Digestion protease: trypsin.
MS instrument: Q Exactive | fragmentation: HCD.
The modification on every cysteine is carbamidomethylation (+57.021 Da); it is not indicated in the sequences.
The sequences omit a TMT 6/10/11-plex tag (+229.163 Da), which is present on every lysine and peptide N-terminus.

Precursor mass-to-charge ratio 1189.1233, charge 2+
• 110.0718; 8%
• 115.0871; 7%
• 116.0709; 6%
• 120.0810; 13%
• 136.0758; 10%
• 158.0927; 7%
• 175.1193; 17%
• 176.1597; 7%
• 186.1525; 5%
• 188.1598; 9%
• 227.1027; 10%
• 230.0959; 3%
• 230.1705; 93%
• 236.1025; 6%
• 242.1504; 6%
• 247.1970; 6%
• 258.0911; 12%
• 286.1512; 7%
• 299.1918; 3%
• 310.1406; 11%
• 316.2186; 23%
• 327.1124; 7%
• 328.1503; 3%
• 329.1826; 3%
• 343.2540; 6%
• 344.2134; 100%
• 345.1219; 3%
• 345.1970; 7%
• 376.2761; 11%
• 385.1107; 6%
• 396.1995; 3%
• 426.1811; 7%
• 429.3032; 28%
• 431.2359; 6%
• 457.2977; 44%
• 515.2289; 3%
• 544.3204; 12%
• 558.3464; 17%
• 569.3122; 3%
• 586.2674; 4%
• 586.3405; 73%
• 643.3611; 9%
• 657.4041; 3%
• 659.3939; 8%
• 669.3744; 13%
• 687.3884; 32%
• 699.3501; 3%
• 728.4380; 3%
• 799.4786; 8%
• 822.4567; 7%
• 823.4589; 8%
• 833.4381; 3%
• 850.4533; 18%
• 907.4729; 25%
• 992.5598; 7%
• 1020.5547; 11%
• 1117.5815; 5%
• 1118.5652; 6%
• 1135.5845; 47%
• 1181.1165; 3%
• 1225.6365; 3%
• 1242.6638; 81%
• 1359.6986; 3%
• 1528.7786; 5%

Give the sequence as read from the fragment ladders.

Precursor neutral mass is 2376.232 Da (m/z 1189.1233, charge state 2+).

Start at 19.018 (water plus a proton) and follow the y series from the C-terminus:
y1 175.1193: +156.1015 = R
y3 431.2359: +256.1166 = a gap consistent with Q + Q
y4 544.3204: +113.0845 = L/I
y5 657.4041: +113.0837 = L/I
y6 728.4380: +71.0339 = A
y7 799.4786: +71.0406 = A
y? 1242.6638: +443.1852 = an unassigned stretch
Remainder from the last y ion to MH+: 1134.58 = an unassigned stretch

b series | from N-terminus | start H+ (1.007):
b1 344.2134: +343.2061 = N with the terminal +229.16
b2 457.2977: +113.0843 = L/I
b3 586.3405: +129.0428 = E
b4 687.3884: +101.0479 = T
b5 850.4533: +163.0649 = Y
b6 907.4729: +57.0196 = G
b7 1020.5547: +113.0818 = L/I
b8 1135.5845: +115.0298 = D

Sequence with mass gaps: NLETYGLD[443.1852]AALL[256.1166]R. Leu and Ile weigh the same, so both are written L.

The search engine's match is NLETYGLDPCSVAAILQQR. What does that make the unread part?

443.1852 Da is PC(cam)SV, whose residues add up to 443.184.
256.1166 Da is QQ, whose residues add up to 256.117.
Its calculated mass is 2376.231 Da, and the precursor gives 2376.232.

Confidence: 99%
Fragment matches:
imm Y: 136.0758
y(1)-NH3: 158.0927
y(1): 175.1193
internal PC-CO: 230.0959
whole tag: 230.1705
internal LQ: 242.1504
internal PC: 258.0911
y(2)-NH3: 286.1512
a(1): 316.2186
internal PCS-H2O: 327.1124
internal SVAA: 329.1826
b(1): 344.2134
internal PCS: 345.1219
a(2): 429.3032
y(3): 431.2359
b(2): 457.2977
internal PCSVA: 515.2289
y(4): 544.3204
a(3): 558.3464
b(3)-NH3: 569.3122
internal PCSVAA: 586.2674
b(3): 586.3405
y(5): 657.4041
a(4): 659.3939
b(4)-H2O: 669.3744
b(4): 687.3884
y(6): 728.4380
y(7): 799.4786
a(5): 822.4567
a(5) 13C: 823.4589
b(5): 850.4533
b(6): 907.4729
a(7): 992.5598
b(7): 1020.5547
b(8)-H2O: 1117.5815
b(8)-NH3: 1118.5652
b(8): 1135.5845
y(11)-NH3: 1225.6365
y(11): 1242.6638